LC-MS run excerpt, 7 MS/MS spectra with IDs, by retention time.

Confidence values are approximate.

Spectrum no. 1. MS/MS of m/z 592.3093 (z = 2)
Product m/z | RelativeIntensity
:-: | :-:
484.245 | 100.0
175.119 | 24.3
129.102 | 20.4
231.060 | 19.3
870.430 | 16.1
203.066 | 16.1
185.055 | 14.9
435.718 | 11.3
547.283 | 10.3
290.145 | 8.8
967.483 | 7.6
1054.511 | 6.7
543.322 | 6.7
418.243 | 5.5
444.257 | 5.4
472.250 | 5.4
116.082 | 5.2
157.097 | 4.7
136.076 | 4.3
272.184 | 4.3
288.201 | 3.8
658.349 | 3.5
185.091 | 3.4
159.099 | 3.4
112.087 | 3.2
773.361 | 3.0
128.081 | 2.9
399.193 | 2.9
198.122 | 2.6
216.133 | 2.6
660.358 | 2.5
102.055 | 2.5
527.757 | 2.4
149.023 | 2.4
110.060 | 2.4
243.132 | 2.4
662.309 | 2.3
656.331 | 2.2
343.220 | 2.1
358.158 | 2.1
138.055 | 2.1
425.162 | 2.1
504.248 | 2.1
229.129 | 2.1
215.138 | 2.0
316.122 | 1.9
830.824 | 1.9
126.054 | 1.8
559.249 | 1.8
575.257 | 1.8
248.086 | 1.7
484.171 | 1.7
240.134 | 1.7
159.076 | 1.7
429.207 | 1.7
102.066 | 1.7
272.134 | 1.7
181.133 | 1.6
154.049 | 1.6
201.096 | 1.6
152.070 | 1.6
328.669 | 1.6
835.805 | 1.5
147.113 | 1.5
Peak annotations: 175.119 -> y1 +R | 444.257 -> y4 +PAT | 543.322 -> y5 +V | 658.349 -> y6 +D | 870.430 -> y8 +PD | 435.718 -> y8++ | 967.483 -> y9 +P | 484.245 -> y9++ | 1054.511 -> y10 +S | 527.757 -> y10++ | 216.133 -> b2 +KS | 198.122 -> b2-H2O | 157.097 -> internal SP-CO | 185.091 -> internal SP | 203.066 -> internal DD-CO | 231.060 -> internal DD | 425.162 -> internal PPDD | 112.087 -> imm(R-NH3)
Rank 1: KSPPDDVPATR as its M+1 isotope (0.99)

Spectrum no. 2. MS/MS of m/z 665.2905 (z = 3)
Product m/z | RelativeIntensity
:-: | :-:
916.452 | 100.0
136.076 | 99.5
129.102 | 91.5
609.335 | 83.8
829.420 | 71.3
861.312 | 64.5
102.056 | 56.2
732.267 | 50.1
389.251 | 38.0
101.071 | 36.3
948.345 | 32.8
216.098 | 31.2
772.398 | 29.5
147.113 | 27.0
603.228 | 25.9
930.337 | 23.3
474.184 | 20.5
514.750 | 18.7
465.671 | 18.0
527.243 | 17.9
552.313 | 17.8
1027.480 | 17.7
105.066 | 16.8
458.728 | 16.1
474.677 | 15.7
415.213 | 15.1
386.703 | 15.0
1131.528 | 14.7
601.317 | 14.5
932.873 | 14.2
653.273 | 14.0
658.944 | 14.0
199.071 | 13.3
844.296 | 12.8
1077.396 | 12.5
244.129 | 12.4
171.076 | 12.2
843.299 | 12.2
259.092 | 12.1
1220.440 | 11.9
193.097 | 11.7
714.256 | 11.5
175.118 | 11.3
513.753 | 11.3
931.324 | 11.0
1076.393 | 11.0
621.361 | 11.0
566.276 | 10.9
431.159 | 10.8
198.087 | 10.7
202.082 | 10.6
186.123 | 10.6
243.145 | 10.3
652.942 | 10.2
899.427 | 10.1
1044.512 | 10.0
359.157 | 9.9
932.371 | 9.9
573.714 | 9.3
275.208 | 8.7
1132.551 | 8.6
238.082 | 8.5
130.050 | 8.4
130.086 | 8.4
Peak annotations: 147.113 -> y1 +K | 275.208 -> y2 +K | 389.251 -> y4 +GG | 552.313 -> y5 +Y | 609.335 -> y6 +G | 772.398 -> y7 +Y | 386.703 -> y7++ | 829.420 -> y8 +G | 415.213 -> y8++ | 916.452 -> y9 +S | 458.728 -> y9++ | 1044.512 -> y10 +Q | 566.276 -> y11++ +S | 932.371 -> y17++ | 244.129 -> b2 +KD | 359.157 -> b3 +D | 474.184 -> b4 +D | 603.228 -> b5 +E | 732.267 -> b6 +E | 861.312 -> b7 +E | 431.159 -> b7++ | 948.345 -> b8 +S | 474.677 -> b8++ | 1076.393 -> b9 +Q | 129.102 -> y1-H2O | 130.086 -> y1-NH3 | 899.427 -> y9-NH3 | 1027.480 -> y10-NH3 | 513.753 -> y10-H2O++ | 171.076 -> b3-H2O++ | 714.256 -> b6-H2O | 843.299 -> b7-H2O | 930.337 -> b8-H2O | 931.324 -> b8-NH3 | 465.671 -> b8-H2O++ | 573.714 -> b10-NH3++ | 658.944 -> precursor-NH3+++ | 186.123 -> internal GK | 198.087 -> internal SQ-H2O | 216.098 -> internal SQ | 243.145 -> internal GGK | 259.092 -> internal EE | 101.071 -> imm(Q) | 102.056 -> imm(E) | 136.076 -> imm(Y) | 844.296 -> b7-H2O M+1 | 932.873 -> y17++ M+1 | 1077.396 -> b9 M+1
Rank 1: KDDDEEESQSGYGYGGKK as its M+2 isotope (0.99)

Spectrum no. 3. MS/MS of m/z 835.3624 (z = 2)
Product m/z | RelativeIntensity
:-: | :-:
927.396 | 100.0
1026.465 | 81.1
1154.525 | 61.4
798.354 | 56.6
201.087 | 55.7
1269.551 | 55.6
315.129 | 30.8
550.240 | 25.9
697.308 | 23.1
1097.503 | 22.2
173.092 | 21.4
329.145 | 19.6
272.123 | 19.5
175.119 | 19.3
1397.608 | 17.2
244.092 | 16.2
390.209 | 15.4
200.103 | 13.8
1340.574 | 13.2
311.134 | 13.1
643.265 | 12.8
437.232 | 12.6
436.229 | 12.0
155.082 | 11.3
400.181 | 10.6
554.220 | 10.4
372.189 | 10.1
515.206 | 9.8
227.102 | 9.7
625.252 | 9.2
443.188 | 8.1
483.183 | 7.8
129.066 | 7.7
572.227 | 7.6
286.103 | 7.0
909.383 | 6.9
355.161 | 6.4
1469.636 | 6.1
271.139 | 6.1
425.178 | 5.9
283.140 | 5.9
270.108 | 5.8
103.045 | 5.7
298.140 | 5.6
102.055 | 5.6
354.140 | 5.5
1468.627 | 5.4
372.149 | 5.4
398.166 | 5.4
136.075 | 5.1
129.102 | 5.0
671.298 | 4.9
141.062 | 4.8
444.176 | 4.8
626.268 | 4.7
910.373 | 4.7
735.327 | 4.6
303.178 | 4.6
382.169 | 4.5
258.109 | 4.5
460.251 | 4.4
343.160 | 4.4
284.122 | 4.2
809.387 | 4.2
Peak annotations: 175.119 -> y1 +R | 303.178 -> y2 +Q | 390.209 -> y3 +S | 550.240 -> y4 +C[Carbamidomethyl] | 697.308 -> y5 +F | 798.354 -> y6 +T | 927.396 -> y7 +E | 1026.465 -> y8 +V | 1097.503 -> y9 +A | 1154.525 -> y10 +G | 1269.551 -> y11 +D | 1397.608 -> y13 +GA | 201.087 -> b2 +AE | 272.123 -> b3 +A | 329.145 -> b4 +G | 400.181 -> b5 +A | 515.206 -> b6 +D | 572.227 -> b7 +G | 643.265 -> b8 +A | 909.383 -> y7-H2O | 910.373 -> y7-NH3 | 626.268 -> y11-H2O++ | 311.134 -> b4-H2O | 382.169 -> b5-H2O | 554.220 -> b7-H2O | 625.252 -> b8-H2O | 173.092 -> a2 | 372.189 -> a5 | 129.066 -> internal AG | 200.103 -> internal AGA | 244.092 -> internal GAD | 258.109 -> internal EAG | 315.129 -> internal AGAD | 343.160 -> internal DGAV | 102.055 -> imm(E)
Rank 1: AEAGADGAVETFC[Carbamidomethyl]SQR as its M+1 isotope (0.90)

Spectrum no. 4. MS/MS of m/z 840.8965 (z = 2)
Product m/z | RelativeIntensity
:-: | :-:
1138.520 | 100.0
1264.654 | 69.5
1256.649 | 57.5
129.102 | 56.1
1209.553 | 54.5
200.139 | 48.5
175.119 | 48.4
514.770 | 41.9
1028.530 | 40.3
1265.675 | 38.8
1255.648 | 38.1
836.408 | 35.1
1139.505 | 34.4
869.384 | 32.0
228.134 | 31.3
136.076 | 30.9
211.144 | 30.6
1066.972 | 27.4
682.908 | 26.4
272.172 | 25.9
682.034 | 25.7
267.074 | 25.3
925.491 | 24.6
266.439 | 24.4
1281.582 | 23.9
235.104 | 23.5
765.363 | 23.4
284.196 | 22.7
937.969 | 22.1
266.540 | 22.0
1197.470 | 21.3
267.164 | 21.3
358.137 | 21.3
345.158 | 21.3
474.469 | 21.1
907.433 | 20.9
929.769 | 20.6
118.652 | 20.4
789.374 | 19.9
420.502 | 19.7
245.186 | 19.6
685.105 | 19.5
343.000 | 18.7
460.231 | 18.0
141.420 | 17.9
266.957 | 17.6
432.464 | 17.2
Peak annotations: 175.119 -> y1 +R | 272.172 -> y2 +P | 460.231 -> y4 +GM | 765.363 -> y7 +AAY | 836.408 -> y8 +A | 907.433 -> y9 +A | 1138.520 -> y12 +GSS | 1209.553 -> y13 +A | 228.134 -> internal IGG | 136.076 -> imm(Y)
Rank 1: GDIGGAAGSSAAAAYGMPR as its M+1 isotope (0.90)

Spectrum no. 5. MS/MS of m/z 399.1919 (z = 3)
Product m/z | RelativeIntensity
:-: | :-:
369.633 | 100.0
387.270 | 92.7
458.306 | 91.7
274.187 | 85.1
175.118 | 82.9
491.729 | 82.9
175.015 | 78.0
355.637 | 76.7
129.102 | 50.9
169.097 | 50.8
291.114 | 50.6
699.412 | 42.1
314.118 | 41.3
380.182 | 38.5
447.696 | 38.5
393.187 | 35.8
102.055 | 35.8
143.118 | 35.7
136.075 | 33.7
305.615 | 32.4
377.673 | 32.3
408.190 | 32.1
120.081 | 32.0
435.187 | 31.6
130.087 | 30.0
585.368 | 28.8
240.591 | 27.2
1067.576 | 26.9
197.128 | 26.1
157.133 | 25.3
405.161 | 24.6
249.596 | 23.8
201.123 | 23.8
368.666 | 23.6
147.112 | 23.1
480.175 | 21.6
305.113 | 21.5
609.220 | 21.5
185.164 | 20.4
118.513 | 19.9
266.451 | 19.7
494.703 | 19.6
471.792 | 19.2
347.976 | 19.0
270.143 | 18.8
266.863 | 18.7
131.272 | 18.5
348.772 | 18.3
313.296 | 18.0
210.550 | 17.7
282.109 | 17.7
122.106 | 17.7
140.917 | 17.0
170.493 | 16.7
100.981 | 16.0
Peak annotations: 175.118 -> y1 +R | 274.187 -> y2 +V | 387.270 -> y3 +L | 458.306 -> y4 +A | 435.187 -> y7++ +D[Cation:Ca]EE | 491.729 -> y8++ +I | 380.182 -> y10+++ +GV | 480.175 -> b5 | 609.220 -> b6 +E | 393.187 -> precursor-H2O+++ | 102.055 -> imm(E)
Rank 1: GGVIDEEALVR plus a calcium ion in place of two protons (+37.947 Da), site not determined (0.90)

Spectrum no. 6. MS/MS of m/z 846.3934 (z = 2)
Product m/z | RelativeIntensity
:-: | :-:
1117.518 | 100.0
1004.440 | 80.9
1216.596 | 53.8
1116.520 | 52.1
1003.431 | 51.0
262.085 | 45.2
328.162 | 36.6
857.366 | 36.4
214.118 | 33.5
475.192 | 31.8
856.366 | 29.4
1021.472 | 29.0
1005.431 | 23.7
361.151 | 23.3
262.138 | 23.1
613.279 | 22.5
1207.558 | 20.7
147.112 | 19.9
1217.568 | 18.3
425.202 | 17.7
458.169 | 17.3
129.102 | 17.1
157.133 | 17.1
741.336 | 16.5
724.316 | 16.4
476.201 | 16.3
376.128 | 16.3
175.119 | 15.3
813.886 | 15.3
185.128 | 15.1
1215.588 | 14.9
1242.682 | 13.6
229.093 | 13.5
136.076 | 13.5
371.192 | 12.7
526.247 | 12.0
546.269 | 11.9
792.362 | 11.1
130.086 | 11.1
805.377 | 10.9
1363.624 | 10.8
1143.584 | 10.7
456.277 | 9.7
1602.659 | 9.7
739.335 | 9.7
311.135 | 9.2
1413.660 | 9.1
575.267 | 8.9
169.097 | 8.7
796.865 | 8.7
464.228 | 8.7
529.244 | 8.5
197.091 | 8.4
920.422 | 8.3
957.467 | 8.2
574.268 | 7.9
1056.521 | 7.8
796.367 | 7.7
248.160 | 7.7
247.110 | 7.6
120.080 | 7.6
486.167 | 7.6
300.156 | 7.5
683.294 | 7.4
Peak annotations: 147.112 -> y1 +K | 262.138 -> y2 +D | 425.202 -> y3 +Y | 526.247 -> y4 +T | 613.279 -> y5 +S | 741.336 -> y6 +Q | 856.366 -> y7 +D | 1003.431 -> y8 +F | 1116.520 -> y9 +L | 1215.588 -> y10 +V | 214.118 -> b2 +VN | 328.162 -> b3 +N | 475.192 -> b4 +M[Oxidation] | 574.268 -> b5 +V | 129.102 -> y1-H2O | 130.086 -> y1-NH3 | 724.316 -> y6-NH3 | 197.091 -> b2-NH3 | 311.135 -> b3-NH3 | 458.169 -> b4-NH3 | 546.269 -> a5 | 361.151 -> internal NM[Oxidation]V | 376.128 -> internal NNM[Oxidation] | 120.080 -> imm(F) | 136.076 -> imm(Y) | 575.267 -> b5 M+1 | 857.366 -> y7 M+1 | 1004.440 -> y8 M+1 | 1117.518 -> y9 M+1 | 1216.596 -> y10 M+1
Rank 1: VNNM[Oxidation]VLFDQSTYDK as its M+2 isotope (0.99)

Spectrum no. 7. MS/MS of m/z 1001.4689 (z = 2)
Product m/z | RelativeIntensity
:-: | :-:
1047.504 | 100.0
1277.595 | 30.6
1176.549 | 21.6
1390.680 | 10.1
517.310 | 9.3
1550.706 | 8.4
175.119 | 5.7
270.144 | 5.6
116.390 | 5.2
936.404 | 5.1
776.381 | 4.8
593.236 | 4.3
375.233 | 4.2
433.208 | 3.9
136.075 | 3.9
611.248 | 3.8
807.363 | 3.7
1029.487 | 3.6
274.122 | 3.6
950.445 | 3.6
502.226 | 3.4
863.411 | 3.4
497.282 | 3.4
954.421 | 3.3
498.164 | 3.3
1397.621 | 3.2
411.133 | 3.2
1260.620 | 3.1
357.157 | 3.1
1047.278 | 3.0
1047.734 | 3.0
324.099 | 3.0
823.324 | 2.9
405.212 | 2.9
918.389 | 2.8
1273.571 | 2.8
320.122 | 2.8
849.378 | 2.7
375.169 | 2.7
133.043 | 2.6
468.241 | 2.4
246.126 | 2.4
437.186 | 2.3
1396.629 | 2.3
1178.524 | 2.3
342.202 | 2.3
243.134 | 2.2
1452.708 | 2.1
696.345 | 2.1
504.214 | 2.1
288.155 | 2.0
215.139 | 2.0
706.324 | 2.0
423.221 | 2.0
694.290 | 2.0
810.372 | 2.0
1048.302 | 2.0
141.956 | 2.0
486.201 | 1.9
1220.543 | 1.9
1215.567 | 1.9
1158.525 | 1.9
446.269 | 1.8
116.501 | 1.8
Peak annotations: 175.119 -> y1 +R | 375.233 -> y3 +SL | 446.269 -> y4 +A | 517.310 -> y5 +A | 776.381 -> y8 +GSD | 863.411 -> y9 +S | 950.445 -> y10 +S | 1047.504 -> y11 +P | 1176.549 -> y12 +E | 1277.595 -> y13 +T | 1390.680 -> y14 +L | 1550.706 -> y15 +C[Carbamidomethyl] | 288.155 -> b3 +LSS | 611.248 -> b5 +YC[Carbamidomethyl] | 954.421 -> b8 +LTE | 1029.487 -> y11-H2O | 1158.525 -> y12-H2O | 270.144 -> b3-H2O | 433.208 -> b4-H2O | 593.236 -> b5-H2O | 706.324 -> b6-H2O | 807.363 -> b7-H2O | 936.404 -> b8-H2O | 215.139 -> internal LT | 246.126 -> internal C[Carbamidomethyl]L-CO | 274.122 -> internal C[Carbamidomethyl]L | 324.099 -> internal YC[Carbamidomethyl] | 357.157 -> internal C[Carbamidomethyl]LT-H2O | 375.169 -> internal C[Carbamidomethyl]LT | 411.133 -> internal SYC[Carbamidomethyl] | 437.186 -> internal YC[Carbamidomethyl]L | 498.164 -> internal SSYC[Carbamidomethyl] | 504.214 -> internal C[Carbamidomethyl]LTE | 133.043 -> imm(C(cam)) | 136.075 -> imm(Y)
Rank 1: LSSYC[Carbamidomethyl]LTEPSSGSDAASLR as its M+1 isotope (0.99)

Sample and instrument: Source species: Marchantia polymorpha. Experimental condition: run type: fraction series; material: thallus with rhizoids; pooled conditions: Tak-1, Tak-2, Mpfer-1, Mpmri-1; extract: strong cation exchange fractionation; fraction: SCX fraction 5. Protease used: trypsin. Peptides were fragmented with HCD and the spectra were recorded on Q Exactive Plus.